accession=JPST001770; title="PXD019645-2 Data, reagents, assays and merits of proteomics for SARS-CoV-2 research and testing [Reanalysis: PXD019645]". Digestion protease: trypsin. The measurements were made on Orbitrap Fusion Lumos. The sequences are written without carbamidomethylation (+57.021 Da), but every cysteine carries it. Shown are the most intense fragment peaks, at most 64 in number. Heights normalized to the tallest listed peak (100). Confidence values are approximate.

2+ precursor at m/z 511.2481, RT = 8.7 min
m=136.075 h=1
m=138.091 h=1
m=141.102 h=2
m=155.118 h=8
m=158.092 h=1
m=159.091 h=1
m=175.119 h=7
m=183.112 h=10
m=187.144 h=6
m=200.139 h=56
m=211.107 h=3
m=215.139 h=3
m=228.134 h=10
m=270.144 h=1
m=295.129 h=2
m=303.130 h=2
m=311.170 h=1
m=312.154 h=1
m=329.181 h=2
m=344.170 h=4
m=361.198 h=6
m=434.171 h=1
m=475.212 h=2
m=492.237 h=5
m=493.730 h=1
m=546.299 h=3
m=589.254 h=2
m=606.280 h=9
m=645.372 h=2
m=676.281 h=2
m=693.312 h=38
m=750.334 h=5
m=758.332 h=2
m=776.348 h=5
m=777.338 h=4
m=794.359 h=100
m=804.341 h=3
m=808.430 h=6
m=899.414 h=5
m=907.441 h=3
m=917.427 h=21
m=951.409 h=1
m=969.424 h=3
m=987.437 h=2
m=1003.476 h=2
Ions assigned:
- y1 +R, 175.119
- y2 +W, 361.198
- y3 +M, 492.237
- y4 +N, 606.280
- y5 +S, 693.312
- y6 +T, 794.359
- y7 +L, 907.441
- b2 +NL, 228.134
- b3 +T, 329.181
- y1-NH3, 158.092
- y2-NH3, 344.170
- y3-NH3, 475.212
- y4-NH3, 589.254
- y4-NH3++, 295.129
- y5-NH3, 676.281
- y6-H2O, 776.348
- y6-NH3, 777.338
- b2-NH3, 211.107
- b3-H2O, 311.170
- b3-NH3, 312.154
- a2, 200.139
- LT-CO internal, 187.144
- LT internal, 215.139
- TSN internal, 303.130
- TSNM internal, 434.171
- imm(W), 159.091
Best candidate: NLTSNMWR
Reliability: 99%
PTMs: none; Precursor error: +0.5 ppm; Bonds covered: 7 of 7; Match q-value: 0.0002; Order not shown by the fragments: none